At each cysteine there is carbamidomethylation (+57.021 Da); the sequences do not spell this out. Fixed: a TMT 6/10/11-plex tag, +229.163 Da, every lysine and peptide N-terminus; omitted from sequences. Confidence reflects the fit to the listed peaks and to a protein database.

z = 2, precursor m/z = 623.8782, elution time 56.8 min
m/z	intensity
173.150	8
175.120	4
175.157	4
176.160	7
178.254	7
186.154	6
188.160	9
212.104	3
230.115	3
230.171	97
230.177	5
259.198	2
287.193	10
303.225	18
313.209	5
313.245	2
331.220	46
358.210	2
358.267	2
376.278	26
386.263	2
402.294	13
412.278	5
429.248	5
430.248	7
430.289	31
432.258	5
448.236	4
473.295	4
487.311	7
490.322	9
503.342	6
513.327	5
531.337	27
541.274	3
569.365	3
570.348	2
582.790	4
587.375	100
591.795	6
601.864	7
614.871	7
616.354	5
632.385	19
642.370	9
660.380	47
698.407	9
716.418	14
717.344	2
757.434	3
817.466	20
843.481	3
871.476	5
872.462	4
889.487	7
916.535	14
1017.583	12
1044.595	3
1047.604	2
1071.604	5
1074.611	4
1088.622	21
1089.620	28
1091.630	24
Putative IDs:
1) TVTEPNK (prob. 0.99)
PTMs: only the fixed ones | Molecular formula: C49[13C]8H97N11[15N]2O17 | Calculated mass: 1245.7334 Da | Precursor mass error: +6.7 ppm | Share of listed intensity explained: 69% | Cleavages seen: 6 of 6 | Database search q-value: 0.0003 | Protein match: Putative zinc-finger domain-containing protein (Dhaf_3163, B8G1D3) | Taxon: Desulfitobacterium hafniense | Observed mass: 1245.742 Da | Termini: one end was not made by the enzyme | Order taken from the database: none
Fragment matches: 587.375 is y3 | 230.171 is cleaved tag | 660.380 is b4 | 331.220 is b1 | 430.289 is b2 | 531.337 is b3 | 376.278 is y1 | 817.466 is y5 | 632.385 is a4 | 303.225 is a1 | 716.418 is y4 | 916.535 is y6 | 402.294 is a2 | 490.322 is y2 | 698.407 is y4-H2O | 642.370 is b4-H2O | 614.871 is precursor-H2O++ | 503.342 is a3 | 871.476 is b6 | 513.327 is b3-H2O | 412.278 is b2-H2O | 473.295 is y2-NH3 | 757.434 is b5 | 569.365 is y3-H2O | 843.481 is a6 | 212.104 is internal PN | 570.348 is y3-NH3 | 358.267 is y1-H2O

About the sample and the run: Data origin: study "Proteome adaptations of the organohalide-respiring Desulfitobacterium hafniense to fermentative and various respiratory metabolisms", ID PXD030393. Sample organism: Desulfitobacterium hafniense DCB-2. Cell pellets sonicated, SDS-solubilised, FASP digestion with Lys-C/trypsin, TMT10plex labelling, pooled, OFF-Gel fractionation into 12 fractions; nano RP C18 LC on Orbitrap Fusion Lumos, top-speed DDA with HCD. The sample: strain: DCB-2; material: cells; extract: OFF-Gel peptide fraction; fraction: 07. The digest was prepared with trypsin. Tandem mass spectra were obtained on Orbitrap Fusion Lumos by means of HCD fragmentation.